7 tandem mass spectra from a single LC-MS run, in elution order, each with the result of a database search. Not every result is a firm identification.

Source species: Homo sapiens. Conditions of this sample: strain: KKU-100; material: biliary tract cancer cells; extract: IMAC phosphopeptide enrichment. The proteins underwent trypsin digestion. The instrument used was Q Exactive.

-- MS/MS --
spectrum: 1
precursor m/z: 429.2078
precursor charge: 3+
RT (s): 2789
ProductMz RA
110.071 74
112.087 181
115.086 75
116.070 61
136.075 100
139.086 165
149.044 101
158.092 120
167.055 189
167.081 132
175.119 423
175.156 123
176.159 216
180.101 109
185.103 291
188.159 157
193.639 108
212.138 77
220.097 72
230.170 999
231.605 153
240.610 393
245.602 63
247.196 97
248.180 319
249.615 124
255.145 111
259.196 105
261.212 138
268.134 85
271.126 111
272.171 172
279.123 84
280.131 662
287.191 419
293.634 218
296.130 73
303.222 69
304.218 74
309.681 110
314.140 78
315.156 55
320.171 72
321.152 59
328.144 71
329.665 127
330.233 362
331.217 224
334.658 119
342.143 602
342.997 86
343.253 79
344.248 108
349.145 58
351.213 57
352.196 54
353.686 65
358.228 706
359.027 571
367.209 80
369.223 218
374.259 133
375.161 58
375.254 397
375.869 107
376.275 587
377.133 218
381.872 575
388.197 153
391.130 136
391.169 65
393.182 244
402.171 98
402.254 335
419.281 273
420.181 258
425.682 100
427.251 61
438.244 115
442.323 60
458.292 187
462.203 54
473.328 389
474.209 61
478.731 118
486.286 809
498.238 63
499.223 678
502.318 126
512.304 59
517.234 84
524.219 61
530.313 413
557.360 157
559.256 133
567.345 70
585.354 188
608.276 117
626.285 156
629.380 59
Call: [+229.1629]-TS[+79.9663]DRDLNR
Match confidence: 80%
Runners-up: [+229.1629]-T[+79.9663]SDRDLNR [5%]; anything else [15%]
Fragment ions (first sequence): whole tag 230.170 | b6²⁺ 499.223 | y1 175.119 | y3 402.254 | b1 331.217 | imm(R-NH3) 112.087 | y1-NH3 158.092 | a1 303.222

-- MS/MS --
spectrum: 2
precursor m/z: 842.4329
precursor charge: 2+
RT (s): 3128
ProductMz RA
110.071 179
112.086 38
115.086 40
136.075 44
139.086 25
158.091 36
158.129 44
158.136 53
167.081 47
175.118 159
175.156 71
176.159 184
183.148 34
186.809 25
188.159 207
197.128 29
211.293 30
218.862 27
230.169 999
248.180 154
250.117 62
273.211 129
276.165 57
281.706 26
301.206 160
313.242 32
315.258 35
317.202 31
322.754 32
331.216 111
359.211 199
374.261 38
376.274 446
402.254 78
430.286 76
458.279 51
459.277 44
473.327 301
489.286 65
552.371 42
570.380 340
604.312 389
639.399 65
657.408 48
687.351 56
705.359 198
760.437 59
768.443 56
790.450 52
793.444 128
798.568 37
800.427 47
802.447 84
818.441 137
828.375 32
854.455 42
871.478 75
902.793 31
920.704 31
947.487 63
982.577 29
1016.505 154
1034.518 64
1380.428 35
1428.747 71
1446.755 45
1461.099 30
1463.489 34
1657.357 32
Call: [+229.1629]-ATSDTLES[+79.9663]PPK[+229.1629]
Match confidence: 99%
Fragment ions: whole tag 230.169 | y1 376.274 | b4 604.312 | y3 570.380 | y2 473.327 | b5 705.359 | b1 301.206 | b8-H3PO4 1016.505 | b6 818.441 | a1 273.211 | p-H3PO4²⁺ 793.444 | b2 402.254 | y4-H3PO4 639.399 | b3 489.286 | b7 947.487 | b5-H2O 687.351 | y5-H3PO4 768.443 | a6 790.450 | b6-H2O 800.427 | y3-H2O 552.371 | a2 374.261 | y7-H3PO4 982.577

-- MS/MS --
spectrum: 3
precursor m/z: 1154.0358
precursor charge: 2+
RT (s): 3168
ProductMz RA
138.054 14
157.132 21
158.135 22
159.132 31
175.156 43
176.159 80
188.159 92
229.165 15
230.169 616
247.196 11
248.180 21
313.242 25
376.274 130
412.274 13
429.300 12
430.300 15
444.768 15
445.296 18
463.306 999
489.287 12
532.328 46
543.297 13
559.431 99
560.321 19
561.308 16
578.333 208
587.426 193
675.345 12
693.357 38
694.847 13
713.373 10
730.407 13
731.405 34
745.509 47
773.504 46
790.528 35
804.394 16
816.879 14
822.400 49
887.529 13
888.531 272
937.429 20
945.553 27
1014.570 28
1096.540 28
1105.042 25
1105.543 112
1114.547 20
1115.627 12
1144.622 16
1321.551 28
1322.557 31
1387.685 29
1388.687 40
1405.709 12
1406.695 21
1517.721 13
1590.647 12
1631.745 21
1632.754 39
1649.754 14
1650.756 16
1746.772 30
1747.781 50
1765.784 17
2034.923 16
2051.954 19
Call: [+229.1629]-K[+229.1629]YDY[+79.9663]YYNT[+79.9663]DSK[+229.1629]
Match confidence: 30%
Runners-up: [+229.1629]-K[+229.1629]YDYYY[+79.9663]NT[+79.9663]DSK[+229.1629] [25%]; [+229.1629]-K[+229.1629]YDYY[+79.9663]YNT[+79.9663]DSK[+229.1629] [25%]; [+229.1629]-K[+229.1629]Y[+79.9663]DYYYNT[+79.9663]DSK[+229.1629] [5%]; anything else [15%]
Fragment ions (first sequence): y2 463.306 | whole tag 230.169 | y3 578.333 | b1 587.426 | y1 376.274 | a1 559.431 | b9-H3PO4 iso1 1747.781 | b8-H3PO4 iso1 1632.754 | b9-H3PO4 1746.772 | p-H3PO4²⁺ 1105.042 | b8-H3PO4 1631.745 | y3-H2O 560.321 | y2-H2O 445.296 | y3-NH3 561.308

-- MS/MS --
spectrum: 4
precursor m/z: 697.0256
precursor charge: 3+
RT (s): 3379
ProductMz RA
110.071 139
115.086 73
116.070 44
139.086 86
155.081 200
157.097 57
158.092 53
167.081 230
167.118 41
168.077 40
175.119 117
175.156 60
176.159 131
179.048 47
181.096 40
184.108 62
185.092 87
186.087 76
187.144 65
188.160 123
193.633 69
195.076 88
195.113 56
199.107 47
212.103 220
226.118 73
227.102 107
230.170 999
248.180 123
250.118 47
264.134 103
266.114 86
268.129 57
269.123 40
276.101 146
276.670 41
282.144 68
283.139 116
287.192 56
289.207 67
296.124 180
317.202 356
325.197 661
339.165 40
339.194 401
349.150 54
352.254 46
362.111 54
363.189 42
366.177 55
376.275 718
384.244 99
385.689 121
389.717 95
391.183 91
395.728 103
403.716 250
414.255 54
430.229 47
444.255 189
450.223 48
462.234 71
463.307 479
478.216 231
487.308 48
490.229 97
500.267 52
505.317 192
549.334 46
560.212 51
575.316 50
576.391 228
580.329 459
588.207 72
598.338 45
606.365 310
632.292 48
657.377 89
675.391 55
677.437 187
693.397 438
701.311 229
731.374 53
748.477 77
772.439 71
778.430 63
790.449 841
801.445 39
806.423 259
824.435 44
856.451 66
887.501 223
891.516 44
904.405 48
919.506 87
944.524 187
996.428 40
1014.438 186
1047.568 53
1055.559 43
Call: [+229.1629]-SPPS[+79.9663]PELQGPPSTEK[+229.1629]
Match confidence: 99%
Fragment ions: whole tag 230.170 | y5 790.449 | y1 376.275 | b4-H3PO4 580.329 | y4 693.397 | b1 317.202 | y3 606.365 | b6-H3PO4 806.423 | y6 887.501 | y2 505.317 | y6²⁺ 444.255 | y7 944.524 | int(QGP) 283.139 | int(PPS-H2O) 264.134 | y5²⁺ 395.728 | b7-H3PO4 919.506 | int(PPS[+79.9663]PE) 588.207 | y5-H2O 772.439 | int(PPS) 282.144 | a1 289.207 | y4-H2O 675.391 | int(PPS[+79.9663]) 362.111 | b2 414.255 | b8-H3PO4 1047.568 | y2-H2O 487.308 | b6 904.405 | y8-NH3 1055.559 | int(GPPS) 339.165

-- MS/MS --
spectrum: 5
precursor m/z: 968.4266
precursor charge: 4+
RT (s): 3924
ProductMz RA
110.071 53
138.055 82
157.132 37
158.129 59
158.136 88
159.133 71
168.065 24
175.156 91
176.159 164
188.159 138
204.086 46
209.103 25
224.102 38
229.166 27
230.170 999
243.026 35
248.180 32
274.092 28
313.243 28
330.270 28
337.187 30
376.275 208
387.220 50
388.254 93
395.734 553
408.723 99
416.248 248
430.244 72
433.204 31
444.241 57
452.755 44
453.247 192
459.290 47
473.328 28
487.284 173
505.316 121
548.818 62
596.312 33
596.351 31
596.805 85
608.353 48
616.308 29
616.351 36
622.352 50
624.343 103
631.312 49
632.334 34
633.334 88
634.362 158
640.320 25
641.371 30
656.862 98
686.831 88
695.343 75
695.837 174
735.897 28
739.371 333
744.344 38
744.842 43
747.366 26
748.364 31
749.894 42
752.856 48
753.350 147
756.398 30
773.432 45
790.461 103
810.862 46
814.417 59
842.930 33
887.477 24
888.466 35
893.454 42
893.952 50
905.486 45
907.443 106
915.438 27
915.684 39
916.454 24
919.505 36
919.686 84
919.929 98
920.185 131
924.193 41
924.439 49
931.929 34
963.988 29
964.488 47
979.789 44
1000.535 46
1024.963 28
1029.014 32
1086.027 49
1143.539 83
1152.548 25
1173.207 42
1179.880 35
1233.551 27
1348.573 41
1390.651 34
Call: [+229.1629]-WAHDK[+229.1629]FS[+79.9663]GEEGEIEDDES[+79.9663]GTENREEK[+229.1629]
Match confidence: 90%
Runners-up: [+229.1629]-WAHDK[+229.1629]FS[+79.9663]GEEGEIEDDESGT[+79.9663]ENREEK[+229.1629] [10%]
Fragment ions (first sequence): whole tag 230.170 | y4²⁺ 395.734 | b4 739.371 | b1 416.248 | y1 376.275 | b2 487.284 | y3 634.362 | y2 505.316 | b12-H3PO4²⁺ 907.443 | y4 790.461 | b3 624.343 | b7-H3PO4²⁺ 656.862 | a1 388.254 | b16-H3PO4²⁺ 1143.539 | y10-H3PO4²⁺ 695.343 | b5²⁺ 548.818 | b10-H3PO4²⁺ 814.417 | y5-NH3²⁺ 444.241 | imm(H) 110.071 | b6²⁺ 622.352 | y4-NH3²⁺ 387.220 | b15-H3PO4²⁺ 1086.027 | y11-H3PO4²⁺ 752.856 | a2 459.290 | b13-H3PO4²⁺ iso1 964.488 | y4-NH3 773.432 | y5²⁺ 452.755 | b9-H3PO4²⁺ 749.894 | y3-H2O 616.351 | b11-H3PO4²⁺ 842.930 | y8²⁺ 596.312 | a3 596.351 | b13-H3PO4²⁺ 963.988 | int(AH) 209.103 | y5-NH3 887.477

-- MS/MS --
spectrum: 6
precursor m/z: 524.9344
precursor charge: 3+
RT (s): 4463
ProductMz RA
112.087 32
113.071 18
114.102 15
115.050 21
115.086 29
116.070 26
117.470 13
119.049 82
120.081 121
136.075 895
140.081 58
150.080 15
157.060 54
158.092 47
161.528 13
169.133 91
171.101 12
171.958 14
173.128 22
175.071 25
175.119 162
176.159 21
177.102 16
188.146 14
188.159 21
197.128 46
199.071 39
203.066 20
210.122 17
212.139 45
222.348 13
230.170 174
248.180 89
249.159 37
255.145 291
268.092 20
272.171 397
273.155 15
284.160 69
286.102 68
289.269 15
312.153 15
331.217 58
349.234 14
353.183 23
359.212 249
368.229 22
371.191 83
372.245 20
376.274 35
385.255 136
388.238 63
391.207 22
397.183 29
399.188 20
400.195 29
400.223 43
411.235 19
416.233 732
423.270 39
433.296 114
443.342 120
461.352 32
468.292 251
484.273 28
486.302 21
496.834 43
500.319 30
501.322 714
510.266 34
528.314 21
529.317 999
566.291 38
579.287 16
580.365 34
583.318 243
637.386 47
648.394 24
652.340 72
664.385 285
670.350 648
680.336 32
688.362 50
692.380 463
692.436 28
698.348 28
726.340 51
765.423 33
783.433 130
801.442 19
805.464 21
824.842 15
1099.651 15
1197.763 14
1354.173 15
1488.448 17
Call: [+229.1629]-EGLYLSDT[+79.9663]LPR
Match confidence: 60%
Runners-up: [+229.1629]-EGLYLS[+79.9663]DTLPR [35%]
Fragment ions (first sequence): b3 529.317 | imm(Y) 136.075 | b2 416.233 | a3 501.322 | y6-H3PO4 670.350 | b4 692.380 | y2 272.171 | y2-NH3 255.145 | a4 664.385 | y4-H3PO4 468.292 | b1 359.212 | y5-H3PO4 583.318 | whole tag 230.170 | y1 175.119 | y3 385.255 | y7-H3PO4 783.433 | a2 388.238 | a1 331.217 | y1-NH3 158.092 | imm(R-NH3) 112.087 | int(SD-CO) 175.071 | y3-NH3 368.229 | b5 805.464 | int(SD) 203.066 | y9²⁺ 579.287

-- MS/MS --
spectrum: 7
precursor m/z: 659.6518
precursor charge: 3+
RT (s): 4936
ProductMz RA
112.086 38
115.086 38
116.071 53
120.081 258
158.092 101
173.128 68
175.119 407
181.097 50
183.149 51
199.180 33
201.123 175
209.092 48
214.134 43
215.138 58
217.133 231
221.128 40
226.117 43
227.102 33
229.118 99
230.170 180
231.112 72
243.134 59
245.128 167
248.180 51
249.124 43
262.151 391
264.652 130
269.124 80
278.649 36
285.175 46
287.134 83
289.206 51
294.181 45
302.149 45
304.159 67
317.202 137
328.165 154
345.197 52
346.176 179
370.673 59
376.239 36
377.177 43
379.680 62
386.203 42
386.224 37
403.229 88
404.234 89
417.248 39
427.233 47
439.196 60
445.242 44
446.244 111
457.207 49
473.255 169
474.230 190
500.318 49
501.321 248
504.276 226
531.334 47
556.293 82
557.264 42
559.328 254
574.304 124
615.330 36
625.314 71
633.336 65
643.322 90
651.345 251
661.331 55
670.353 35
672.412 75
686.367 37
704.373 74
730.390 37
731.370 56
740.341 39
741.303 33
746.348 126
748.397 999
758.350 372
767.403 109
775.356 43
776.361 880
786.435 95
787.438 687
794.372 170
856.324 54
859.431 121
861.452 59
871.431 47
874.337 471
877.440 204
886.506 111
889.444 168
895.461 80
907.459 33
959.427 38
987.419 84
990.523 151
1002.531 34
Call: [+229.1629]-SSS[+79.9663]TSDILEPFTVER
Match confidence: 75%
Runners-up: [+229.1629]-SSST[+79.9663]SDILEPFTVER [15%]; [+229.1629]-SSSTS[+79.9663]DILEPFTVER [5%]
Fragment ions (first sequence): y6 748.397 | b6-H3PO4 776.361 | b6 874.337 | y1 175.119 | imm(F) 120.081 | y5 651.345 | int(PF-CO) 217.133 | y4 504.276 | y7 877.440 | whole tag 230.170 | int(PFT) 346.176 | int(TV) 201.123 | b3-H3PO4 473.255 | b7-H3PO4 889.444 | int(PF) 245.128 | int(PFT-H2O) 328.165 | y8 990.523 | b1 317.202 | b4-H3PO4 574.304 | y7-H2O 859.431 | y1-NH3 158.092 | int(DI) 229.118 | b2 404.234 | y3 403.229 | b7 987.419 | y2-NH3 287.134 | int(FT-H2O) 231.112 | int(TV-CO) 173.128 | y2 304.159 | y5-H2O 633.336 | int(LE) 243.134 | int(LE-CO) 215.138 | y6-NH3 731.370 | b5-H3PO4 661.331 | b6-H2O 856.324 | a1 289.206 | int(EP-H2O) 209.092 | int(PFTV) 445.242 | int(FT) 249.124 | y3-NH3 386.203 | int(FT-CO) 221.128 | imm(R-NH3) 112.086 | a7 959.427 | y6-H2O 730.390 | b2-H2O 386.224 | a2 376.239 | b8-H3PO4 1002.531 | b5-H2O 741.303 | int(EP) 227.102